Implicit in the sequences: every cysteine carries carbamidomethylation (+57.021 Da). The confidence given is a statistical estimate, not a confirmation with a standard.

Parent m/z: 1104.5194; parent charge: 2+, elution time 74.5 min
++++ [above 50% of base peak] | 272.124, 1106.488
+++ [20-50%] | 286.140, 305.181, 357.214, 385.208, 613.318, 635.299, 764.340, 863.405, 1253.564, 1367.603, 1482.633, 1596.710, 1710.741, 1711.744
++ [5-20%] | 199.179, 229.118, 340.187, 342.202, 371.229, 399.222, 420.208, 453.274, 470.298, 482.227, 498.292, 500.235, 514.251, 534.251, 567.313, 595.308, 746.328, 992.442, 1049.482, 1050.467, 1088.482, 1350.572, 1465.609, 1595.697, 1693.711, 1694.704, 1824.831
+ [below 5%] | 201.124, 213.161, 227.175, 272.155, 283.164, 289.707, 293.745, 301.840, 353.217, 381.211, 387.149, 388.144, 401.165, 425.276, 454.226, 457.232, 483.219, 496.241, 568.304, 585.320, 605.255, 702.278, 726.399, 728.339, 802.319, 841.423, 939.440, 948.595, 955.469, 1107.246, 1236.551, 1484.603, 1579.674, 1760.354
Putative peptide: VGDLIDLDNFGGEVETNDGTK
Estimated probability: 99%
Not ruled out: none close
Chemical formula: C93H146N24O38
Precursor mass error: +0.6 ppm
Explained intensity: 83%
Observed mass: 2207.024 Da
Ions assigned:
305.181  y3
420.208  y4
534.251  y5
635.299  y6
764.340  y7
863.405  y8
992.442  y9
1049.482  y10
1106.488  y11
1253.564  y12
1367.603  y13
1482.633  y14
1595.697  y15
1710.741  y16
272.124  b3
385.208  b4
498.292  b5
613.318  b6
726.399  b7
841.423  b8
955.469  b9
746.328  y7-H2O
1088.482  y11-H2O
1350.572  y13-NH3
1465.609  y14-NH3
1693.711  y16-NH3
595.308  b6-H2O
357.214  a4
470.298  a5
585.320  a6
199.179  internal-LI-CO
201.124  internal-DL-CO
227.175  internal-LI
229.118  internal-DL
286.140  internal-GDL
342.202  internal-DLI
388.144  internal-TNDG
399.222  internal-GDLI
1694.704  y16-NH3 M+1
1711.744  y16 M+1

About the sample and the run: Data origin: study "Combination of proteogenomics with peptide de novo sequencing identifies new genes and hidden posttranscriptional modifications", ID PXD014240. The sample was taken from Sordaria macrospora. Sample details: strain: R19027 (wild type); genotype: wild type; genome: PRJNA391581; material: mycelium; time: 7 days; medium: BMM liquid medium; method: trypsin digestion, pH 8. Digested with trypsin.